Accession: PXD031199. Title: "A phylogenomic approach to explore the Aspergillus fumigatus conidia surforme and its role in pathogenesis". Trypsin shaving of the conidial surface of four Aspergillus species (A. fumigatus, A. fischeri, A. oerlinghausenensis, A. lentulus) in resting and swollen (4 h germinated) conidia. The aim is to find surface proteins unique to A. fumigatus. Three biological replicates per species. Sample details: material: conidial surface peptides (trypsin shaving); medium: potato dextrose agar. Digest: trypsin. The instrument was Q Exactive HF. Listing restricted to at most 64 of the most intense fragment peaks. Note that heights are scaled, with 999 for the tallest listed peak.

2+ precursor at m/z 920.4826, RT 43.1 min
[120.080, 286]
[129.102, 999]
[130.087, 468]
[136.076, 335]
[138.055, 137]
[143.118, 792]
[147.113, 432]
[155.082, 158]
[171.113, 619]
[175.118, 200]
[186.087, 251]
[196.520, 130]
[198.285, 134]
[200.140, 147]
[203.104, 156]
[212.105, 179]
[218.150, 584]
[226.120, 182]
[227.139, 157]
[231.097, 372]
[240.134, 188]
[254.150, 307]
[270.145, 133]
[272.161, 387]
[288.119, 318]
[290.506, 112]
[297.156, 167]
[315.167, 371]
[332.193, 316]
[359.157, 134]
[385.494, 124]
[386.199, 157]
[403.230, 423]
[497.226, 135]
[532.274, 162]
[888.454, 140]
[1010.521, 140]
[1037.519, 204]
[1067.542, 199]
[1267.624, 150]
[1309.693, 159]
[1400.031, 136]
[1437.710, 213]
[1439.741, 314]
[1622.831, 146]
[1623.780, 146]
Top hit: AVTEGPAAVRDQLEANAK
Reliability: 0.99
Backbone bonds with an ion: 10 of 17; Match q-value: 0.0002
Peaks accounted for: y1 = 147.11, y2 = 218.15, y3 = 332.19, y4 = 403.23, y5 = 532.27, y8 = 888.45, y14 = 1439.74, b2 = 171.11, b3 = 272.16, b11 = 1067.54, b16 = 1622.83, y1-18 = 129.10, y1-17 = 130.09, y2-18 = 200.14, y3-17 = 315.17, y4-17 = 386.20, b3-18 = 254.15, a2 = 143.12, int(GP) = 155.08, int(AN) = 186.09, int(TE-28) = 203.10, int(GPA) = 226.12, int(TE) = 231.10, int(PAA) = 240.13, int(TEG) = 288.12, int(GPAA) = 297.16